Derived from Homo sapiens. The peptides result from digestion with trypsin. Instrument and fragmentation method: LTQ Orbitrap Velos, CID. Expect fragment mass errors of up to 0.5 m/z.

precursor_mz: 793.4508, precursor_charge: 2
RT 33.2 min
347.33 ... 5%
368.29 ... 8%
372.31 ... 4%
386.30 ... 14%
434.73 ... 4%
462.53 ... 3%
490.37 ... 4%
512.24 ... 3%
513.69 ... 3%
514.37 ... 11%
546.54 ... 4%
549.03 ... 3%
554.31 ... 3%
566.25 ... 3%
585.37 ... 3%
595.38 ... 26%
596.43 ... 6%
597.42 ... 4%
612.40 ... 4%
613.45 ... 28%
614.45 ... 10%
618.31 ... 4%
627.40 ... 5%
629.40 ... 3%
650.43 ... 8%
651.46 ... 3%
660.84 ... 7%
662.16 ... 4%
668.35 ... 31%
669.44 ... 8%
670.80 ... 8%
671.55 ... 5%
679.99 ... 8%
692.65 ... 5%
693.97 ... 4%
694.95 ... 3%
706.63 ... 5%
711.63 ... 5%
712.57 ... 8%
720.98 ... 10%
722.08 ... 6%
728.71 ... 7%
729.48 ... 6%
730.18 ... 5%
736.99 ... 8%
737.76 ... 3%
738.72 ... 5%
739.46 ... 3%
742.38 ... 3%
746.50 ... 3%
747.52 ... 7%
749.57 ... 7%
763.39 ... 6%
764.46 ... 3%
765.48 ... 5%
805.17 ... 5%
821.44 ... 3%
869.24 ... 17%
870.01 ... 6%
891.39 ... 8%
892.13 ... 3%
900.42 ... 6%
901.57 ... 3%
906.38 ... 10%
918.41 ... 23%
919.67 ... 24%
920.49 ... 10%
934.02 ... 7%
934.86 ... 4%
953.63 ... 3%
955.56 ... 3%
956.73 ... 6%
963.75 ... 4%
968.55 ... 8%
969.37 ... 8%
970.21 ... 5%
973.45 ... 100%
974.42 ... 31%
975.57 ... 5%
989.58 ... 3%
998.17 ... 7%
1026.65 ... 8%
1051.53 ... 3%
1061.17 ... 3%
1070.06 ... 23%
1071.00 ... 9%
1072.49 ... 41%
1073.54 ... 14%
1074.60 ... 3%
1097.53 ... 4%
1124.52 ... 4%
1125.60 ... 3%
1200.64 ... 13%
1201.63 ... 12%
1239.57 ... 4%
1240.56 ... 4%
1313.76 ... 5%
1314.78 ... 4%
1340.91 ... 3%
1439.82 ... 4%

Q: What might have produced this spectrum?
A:
- SGKLKVPEWVDTVK - 99%

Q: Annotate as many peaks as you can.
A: 747.52: y6, 973.45: y8, 1072.49: y9, 1200.64: y10, 1313.76: y11, 386.30: b4, 514.37: b5, 613.45: b6, 670.80: b12^2, 1439.82: b13, 955.56: y8-H2O, 368.29: b4-H2O, 595.38: b6-H2O, 821.44: b8-H2O, 585.37: a6, 614.45: b6 isotope, 974.42: y8 isotope, 1073.54: y9 isotope, 1201.63: y10 isotope, 1314.78: y11 isotope

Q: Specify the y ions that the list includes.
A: y6, y8, y9, y10 and y11.